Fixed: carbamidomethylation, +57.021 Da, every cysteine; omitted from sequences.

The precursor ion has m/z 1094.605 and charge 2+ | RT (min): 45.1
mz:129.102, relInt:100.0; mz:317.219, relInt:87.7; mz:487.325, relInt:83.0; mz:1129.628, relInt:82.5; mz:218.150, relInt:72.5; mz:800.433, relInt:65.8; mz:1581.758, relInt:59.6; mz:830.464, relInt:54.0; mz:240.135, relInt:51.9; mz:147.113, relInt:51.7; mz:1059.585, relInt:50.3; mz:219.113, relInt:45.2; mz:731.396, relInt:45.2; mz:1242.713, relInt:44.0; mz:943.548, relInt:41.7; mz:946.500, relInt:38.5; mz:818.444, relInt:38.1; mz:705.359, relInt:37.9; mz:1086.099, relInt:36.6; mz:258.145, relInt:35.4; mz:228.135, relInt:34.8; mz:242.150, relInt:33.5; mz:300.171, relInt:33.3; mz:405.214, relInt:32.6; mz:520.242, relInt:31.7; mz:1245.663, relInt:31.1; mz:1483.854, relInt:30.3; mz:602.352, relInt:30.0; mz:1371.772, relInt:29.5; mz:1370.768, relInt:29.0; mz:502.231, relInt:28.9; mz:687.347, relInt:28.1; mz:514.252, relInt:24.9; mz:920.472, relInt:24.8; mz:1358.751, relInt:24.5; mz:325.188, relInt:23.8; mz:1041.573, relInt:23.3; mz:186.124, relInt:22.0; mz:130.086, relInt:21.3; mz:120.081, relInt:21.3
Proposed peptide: EKFDGKLQIWIVEDGIVAK [near certain, 99%]
Bonds covered: 15 of 18
Neutral mass: 2187.195 Da
Assignments: y(1)-H2O = 129.10, y(3) = 317.22, y(5) = 487.33, y(10) = 1129.63, y(2) = 218.15, b(7)-H2O = 800.43, y(8) = 830.46, b(2)-H2O = 240.14, y(1) = 147.11, b(9) = 1059.59, y(7) = 731.40, y(11) = 1242.71, y(9) = 943.55, b(8) = 946.50, b(7) = 818.44, b(6) = 705.36, precursor-NH3++ = 1086.10, b(2) = 258.15, internal LQ = 242.15, internal IW = 300.17, b(3) = 405.21, b(4) = 520.24, b(10) = 1245.66, y(13) = 1483.85, y(6) = 602.35, y(12) M+1 = 1371.77, y(12) = 1370.77, b(4)-H2O = 502.23, b(6)-H2O = 687.35, b(11) = 1358.75, b(9)-H2O = 1041.57, internal GK = 186.12, y(1)-NH3 = 130.09, imm(F) = 120.08

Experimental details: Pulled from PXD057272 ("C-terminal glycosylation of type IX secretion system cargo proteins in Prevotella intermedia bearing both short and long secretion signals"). In terms of species, the sample is from Prevotella intermedia ATCC 25611 = DSM 20706. Sample details: strain: ATCC 25611; medium: brain-heart infusion and tryptic soy broth with hemin, vitamin K and cysteine; time: 24 h growth. The peptides result from digestion with trypsin. Run on Orbitrap Fusion Lumos.